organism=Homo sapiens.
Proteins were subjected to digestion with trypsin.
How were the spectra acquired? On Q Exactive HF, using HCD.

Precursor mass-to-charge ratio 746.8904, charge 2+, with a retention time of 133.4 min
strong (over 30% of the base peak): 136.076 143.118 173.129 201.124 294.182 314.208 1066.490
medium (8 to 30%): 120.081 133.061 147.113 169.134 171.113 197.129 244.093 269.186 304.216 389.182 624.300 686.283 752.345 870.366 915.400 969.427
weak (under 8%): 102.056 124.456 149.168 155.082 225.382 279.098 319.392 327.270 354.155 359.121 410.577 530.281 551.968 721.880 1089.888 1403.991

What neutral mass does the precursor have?
M = (m/z − 1.00728) × 2 = 1491.766 Da.

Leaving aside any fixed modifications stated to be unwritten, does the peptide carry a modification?
Nope.

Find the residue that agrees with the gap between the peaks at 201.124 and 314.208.
It works out to 113.084, which fits leucine or isoleucine (L/I) (residue mass 113.084).

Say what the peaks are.
147.113	y1
624.300	y5
870.366	y7
969.427	y8
1066.490	y9
201.124	b2
314.208	b3
173.129	a2
169.134	int. PV-CO
197.129	int. PV
244.093	int. DQ
279.098	int. DY
359.121	int. DQD
686.283	int. PVMDQD
136.076	imm. Y

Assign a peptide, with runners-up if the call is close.
SLLLPVMDQDYAK
Est. probability: 99%

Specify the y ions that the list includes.
y1, y5, y7, y8 and y9.

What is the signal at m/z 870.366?
The signal at m/z 870.366 corresponds to y7, namely the last 7 residues (MDQDYAK), charge 1+.

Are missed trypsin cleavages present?
The peptide contains none.